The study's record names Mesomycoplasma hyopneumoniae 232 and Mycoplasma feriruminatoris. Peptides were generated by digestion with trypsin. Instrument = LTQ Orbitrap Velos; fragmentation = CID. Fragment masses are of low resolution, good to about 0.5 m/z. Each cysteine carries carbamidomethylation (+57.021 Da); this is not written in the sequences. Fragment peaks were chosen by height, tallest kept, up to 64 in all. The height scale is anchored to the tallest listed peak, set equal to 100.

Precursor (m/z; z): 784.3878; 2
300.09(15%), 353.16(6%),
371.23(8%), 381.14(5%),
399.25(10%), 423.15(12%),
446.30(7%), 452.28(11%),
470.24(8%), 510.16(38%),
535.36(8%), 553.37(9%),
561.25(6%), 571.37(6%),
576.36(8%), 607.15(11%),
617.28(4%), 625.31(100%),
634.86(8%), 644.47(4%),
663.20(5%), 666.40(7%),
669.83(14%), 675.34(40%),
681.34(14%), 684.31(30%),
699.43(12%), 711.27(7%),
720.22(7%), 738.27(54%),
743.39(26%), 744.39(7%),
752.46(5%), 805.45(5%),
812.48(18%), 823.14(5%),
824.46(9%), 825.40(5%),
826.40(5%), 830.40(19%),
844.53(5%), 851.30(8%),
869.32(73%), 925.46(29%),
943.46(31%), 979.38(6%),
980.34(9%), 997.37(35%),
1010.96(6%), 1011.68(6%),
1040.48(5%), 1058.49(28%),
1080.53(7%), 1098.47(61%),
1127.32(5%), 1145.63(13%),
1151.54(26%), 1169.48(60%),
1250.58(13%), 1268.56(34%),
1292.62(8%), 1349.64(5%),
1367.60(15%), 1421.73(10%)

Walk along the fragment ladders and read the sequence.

Neutral mass 1566.761 Da (precursor m/z 784.3878, 2+).

Series: y; read from: C-terminus; start: water plus a proton (19.018):
y 423.15: +404.13 = residues left unassigned
y 510.16: +87.01 = S
y 625.31: +115.15 = D
y 738.27: +112.96 = L/I
y 869.32: +131.05 = M
y 997.37: +128.05 = K/Q
y 1098.47: +101.10 = T
y 1169.48: +71.01 = A
y 1268.56: +99.08 = V
y 1367.60: +99.04 = V
From: last y ion; to: whole peptide (MH+); difference: 200.17 = perhaps A + E, or L/I + S, or T + V (order unknown)

Here is the b series, read from the N-terminus and starting from a proton (1.007):
b 300.09: +299.08 = perhaps L/I + W (order unknown)
b 399.25: +99.16 = V
b 470.24: +70.99 = A
b 571.37: +101.13 = T
b 699.43: +128.06 = K/Q
b 830.40: +130.97 = M
b 943.46: +113.06 = L/I
b 1058.49: +115.03 = D
b 1145.63: +87.14 = S
b 1292.62: +146.99 = perhaps F, or M(+15.99)
b 1421.73: +129.11 = E
Last b ion to whole peptide (MH+, less water): 128.03 = K/Q

Sequence with mass gaps: (200.17 Da)VVAT(K/Q)MLDS(146.99 Da)E(K/Q). L = Leu or Ile.

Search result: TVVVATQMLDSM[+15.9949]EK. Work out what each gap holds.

- TV: calculated 200.116, observed 200.17
- M[+15.9949]: calculated 147.035, observed 146.99
Its calculated mass is 1566.763 Da, and the precursor gives 1566.761.

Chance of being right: 99%
Fragment assignments: b3 = 300.09, a4 = 371.23, b4-18 = 381.14, b4 = 399.25, y3 = 423.15, b5-18 = 452.28, b5 = 470.24, y4 = 510.16, b6-18 = 553.37, b6 = 571.37, y10-18^2 = 576.36, y5-18 = 607.15, y5 = 625.31, y11^2 = 634.86, y12-18^2 = 675.34, b7-18 = 681.34, y12^2 = 684.31, b7 = 699.43, y6-18 = 720.22, y6 = 738.27, b8-18 = 812.48, b8 = 830.40, y7-18 = 851.30, y7 = 869.32, b9-18 = 925.46, b9 = 943.46, y8-18 = 979.38, y8-17 = 980.34, y8 = 997.37, b10-18 = 1040.48, b10 = 1058.49, y9-18 = 1080.53, y9 = 1098.47, b11 = 1145.63, y10-18 = 1151.54, y10 = 1169.48, y11-18 = 1250.58, y11 = 1268.56, b12 = 1292.62, y12-18 = 1349.64, y12 = 1367.60, b13 = 1421.73